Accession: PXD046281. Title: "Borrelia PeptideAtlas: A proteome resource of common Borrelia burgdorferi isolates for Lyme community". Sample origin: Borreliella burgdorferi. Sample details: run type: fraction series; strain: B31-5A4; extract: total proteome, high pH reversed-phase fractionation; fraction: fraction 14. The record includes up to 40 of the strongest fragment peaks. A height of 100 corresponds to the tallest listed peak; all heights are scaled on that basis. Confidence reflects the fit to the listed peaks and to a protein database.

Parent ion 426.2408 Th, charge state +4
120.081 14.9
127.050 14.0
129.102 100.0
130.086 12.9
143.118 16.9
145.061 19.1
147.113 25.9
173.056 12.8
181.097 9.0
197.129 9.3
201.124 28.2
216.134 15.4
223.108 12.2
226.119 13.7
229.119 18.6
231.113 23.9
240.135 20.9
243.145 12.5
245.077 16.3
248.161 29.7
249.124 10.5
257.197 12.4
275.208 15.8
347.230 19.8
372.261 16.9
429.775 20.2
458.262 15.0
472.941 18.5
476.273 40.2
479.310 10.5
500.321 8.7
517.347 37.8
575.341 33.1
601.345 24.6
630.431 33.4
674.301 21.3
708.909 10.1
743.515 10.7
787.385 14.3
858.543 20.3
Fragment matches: none
Plausible peptides: unidentified
Observed mass: 1700.934 Da